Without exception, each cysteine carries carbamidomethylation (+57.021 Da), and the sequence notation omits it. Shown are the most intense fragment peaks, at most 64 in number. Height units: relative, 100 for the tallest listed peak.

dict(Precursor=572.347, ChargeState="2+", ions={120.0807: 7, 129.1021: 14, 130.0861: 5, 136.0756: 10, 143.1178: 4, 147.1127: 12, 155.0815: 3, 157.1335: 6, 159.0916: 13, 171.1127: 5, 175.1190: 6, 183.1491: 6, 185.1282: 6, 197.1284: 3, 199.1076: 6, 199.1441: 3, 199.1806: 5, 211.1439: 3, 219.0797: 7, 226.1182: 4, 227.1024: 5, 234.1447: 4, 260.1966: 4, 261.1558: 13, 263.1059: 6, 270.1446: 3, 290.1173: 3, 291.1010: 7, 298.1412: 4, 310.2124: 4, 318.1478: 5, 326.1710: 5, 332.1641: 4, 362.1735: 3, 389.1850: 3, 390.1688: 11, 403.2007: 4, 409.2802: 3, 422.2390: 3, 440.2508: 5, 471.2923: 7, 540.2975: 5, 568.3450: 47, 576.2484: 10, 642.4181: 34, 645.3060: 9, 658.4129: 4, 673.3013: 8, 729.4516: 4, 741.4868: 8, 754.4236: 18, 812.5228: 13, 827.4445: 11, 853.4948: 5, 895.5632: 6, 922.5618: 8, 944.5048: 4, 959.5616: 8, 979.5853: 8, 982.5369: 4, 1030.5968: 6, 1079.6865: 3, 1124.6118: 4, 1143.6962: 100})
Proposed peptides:
* IAM(ox)AVPVLVSK (confidence 99%)
Modifications: oxidation on M3
Matched intensity: 23%
Neutral mass: 1142.679 Da
Order not shown by the fragments: P6-V9
Peak identities: 642.4181 = y_6; 129.1021 = y_1-H2O; 812.5228 = y_8; 147.1127 = y_1; 959.5616 = y_9; 741.4868 = y_7; 185.1282 = b_2; 157.1335 = a_2; 1030.5968 = y_10; 895.5632 = y_9-CH4SO; 130.0861 = y_1-NH3; 403.2007 = b_4; 234.1447 = y_2; 332.1641 = b_3

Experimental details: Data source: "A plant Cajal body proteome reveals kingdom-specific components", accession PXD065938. Sampled organism(s): Nicotiana benthamiana. Sample conditions: material: leaf nuclear fractions and isolated Cajal bodies; extract: fluorescence-activated sorted nuclei and particles, crosslink reversed; method: label-free, Orbitrap Exploris 480, top20 HCD; pooled peak list. The proteins underwent trypsin digestion. Fragment m/z values are singly charged equivalents where a charge could be assigned, and as recorded otherwise.